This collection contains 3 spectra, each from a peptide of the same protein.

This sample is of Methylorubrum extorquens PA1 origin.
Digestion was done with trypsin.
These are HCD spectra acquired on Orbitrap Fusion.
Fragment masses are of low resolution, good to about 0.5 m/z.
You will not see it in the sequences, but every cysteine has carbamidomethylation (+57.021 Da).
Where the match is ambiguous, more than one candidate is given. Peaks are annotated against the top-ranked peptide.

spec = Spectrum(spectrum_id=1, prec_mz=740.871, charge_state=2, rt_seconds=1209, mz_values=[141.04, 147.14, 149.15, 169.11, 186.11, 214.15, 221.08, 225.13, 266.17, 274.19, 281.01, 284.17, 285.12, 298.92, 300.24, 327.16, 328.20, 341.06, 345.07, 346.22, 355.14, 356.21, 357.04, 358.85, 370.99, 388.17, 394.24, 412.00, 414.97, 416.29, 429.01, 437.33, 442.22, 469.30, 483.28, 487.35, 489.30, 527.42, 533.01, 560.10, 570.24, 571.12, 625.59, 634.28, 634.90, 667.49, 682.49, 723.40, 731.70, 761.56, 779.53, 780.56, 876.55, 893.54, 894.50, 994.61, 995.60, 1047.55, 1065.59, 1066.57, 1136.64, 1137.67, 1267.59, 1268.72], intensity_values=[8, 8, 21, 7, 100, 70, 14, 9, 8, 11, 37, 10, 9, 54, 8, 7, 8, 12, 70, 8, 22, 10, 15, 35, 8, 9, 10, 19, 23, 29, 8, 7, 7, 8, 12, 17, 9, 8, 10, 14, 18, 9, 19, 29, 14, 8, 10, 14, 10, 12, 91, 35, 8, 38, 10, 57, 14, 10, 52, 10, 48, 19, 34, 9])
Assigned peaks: 147.14 is y1 +K, 284.17 is y2 +H, 355.14 is y3 +A, 483.28 is y5 +AG, 682.49 is y7 +AQ, 779.53 is y8 +P, 893.54 is y9 +N, 994.61 is y10 +T, 1065.59 is y11 +A, 1136.64 is y12 +A, 1267.59 is y13 +M, 634.28 is y13^2+, 214.15 is b2 +NV, 345.07 is b3 +M, 416.29 is b4 +A, 487.35 is b5 +A, 266.17 is y2-H2O, 394.24 is y4-H2O, 876.55 is y9-NH3, 1047.55 is y11-H2O, 327.16 is b3-H2O, 328.20 is b3-NH3, 469.30 is b5-H2O, 570.24 is b6-H2O, 186.11 is a2, 388.17 is a4, 780.56 is y8 13C, 894.50 is y9 13C, 995.60 is y10 13C, 1066.57 is y11 13C, 1137.67 is y12 13C, 1268.72 is y13 13C
Ranking:
#1 NVMAATNPAQAGAHK	0.99

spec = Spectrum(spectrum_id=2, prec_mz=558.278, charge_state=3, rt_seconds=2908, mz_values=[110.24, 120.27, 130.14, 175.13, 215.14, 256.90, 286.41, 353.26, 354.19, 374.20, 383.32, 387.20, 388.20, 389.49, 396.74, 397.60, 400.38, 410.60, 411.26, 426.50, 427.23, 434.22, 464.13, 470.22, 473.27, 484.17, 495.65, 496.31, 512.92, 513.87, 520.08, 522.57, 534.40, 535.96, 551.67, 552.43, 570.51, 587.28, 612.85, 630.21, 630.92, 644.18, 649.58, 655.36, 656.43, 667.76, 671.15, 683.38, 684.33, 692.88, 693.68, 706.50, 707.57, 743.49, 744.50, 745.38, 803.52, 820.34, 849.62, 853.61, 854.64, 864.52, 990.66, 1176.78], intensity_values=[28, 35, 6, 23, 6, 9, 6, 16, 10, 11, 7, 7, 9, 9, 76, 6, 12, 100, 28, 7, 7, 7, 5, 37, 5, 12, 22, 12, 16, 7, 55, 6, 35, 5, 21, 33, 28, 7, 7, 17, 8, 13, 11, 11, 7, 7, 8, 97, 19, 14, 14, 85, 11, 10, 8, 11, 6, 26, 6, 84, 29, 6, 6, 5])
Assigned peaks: 175.13 is y1 +R, 534.40 is y4 +FVI, 649.58 is y5 +D, 706.50 is y6 +G, 853.61 is y7 +F, 427.23 is y7^2+, 990.66 is y8 +H, 495.65 is y8^2+, 374.20 is y9^3+ +E, 1176.78 is y10 +G, 520.08 is y13^3+ +RQP, 400.38 is b3 +DRQ, 683.38 is b6 +PGE, 820.34 is b7 +H, 410.60 is b7^2+, 484.17 is b8^2+ +F, 512.92 is b9^2+ +G, 570.51 is b10^2+ +D, 644.18 is b11^2+ +F, 383.32 is b3-NH3, 655.36 is a6, 552.43 is precursor-H2O^3+, 110.24 is immonium H, 120.27 is immonium F, 684.33 is b6 13C, 707.57 is y6 13C, 854.64 is y7 13C
Ranking:
#1 DRQPGEHFGDFVIR	0.99

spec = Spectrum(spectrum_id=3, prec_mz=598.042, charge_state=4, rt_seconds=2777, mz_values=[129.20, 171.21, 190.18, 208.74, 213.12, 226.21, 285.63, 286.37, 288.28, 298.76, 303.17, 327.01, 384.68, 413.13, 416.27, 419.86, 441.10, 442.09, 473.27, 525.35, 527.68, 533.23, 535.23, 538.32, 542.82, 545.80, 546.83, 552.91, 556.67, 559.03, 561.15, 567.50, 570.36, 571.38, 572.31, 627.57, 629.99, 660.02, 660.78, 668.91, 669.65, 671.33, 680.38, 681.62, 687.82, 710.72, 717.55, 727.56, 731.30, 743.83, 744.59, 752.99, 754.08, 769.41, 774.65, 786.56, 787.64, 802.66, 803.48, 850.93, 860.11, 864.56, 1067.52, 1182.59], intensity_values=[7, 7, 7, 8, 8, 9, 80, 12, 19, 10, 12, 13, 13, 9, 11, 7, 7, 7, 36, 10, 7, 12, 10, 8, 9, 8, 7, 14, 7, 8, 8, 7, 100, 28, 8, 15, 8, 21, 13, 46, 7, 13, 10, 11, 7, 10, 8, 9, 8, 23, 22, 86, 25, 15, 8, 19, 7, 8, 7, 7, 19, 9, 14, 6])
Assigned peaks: 303.17 is y3 +GAR, 416.27 is y4 +I, 208.74 is y4^2+, 473.27 is y5 +G, 570.36 is y6 +P, 285.63 is y6^2+, 671.33 is y7 +T, 786.56 is y8 +D, 1067.52 is b9, 668.91 is b12^2+ +PDG, 717.55 is b13^2+ +P, 752.99 is b14^2+ +A, 802.66 is b15^2+ +V, 860.11 is b16^2+ +D, 769.41 is y8-NH3, 660.02 is b12-H2O^2+, 743.83 is b14-H2O^2+, 850.93 is b16-H2O^2+, 571.38 is y6 13C, 787.64 is y8 13C
Ranking:
#1 MDDHKPIETPDGPAVDTPGIGAR	0.99

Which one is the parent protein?
Sulfite reductase [NADPH] hemoprotein beta-component (cysI, A9W4X6).

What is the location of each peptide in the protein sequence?
MDDHKPIETPDGPAVDTPGIGAR (1-23), NVMAATNPAQAGAHK (183-197), DRQPGEHFGDFVIR (576-589).

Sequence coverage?
8% coverage, from 52 of 612 residues.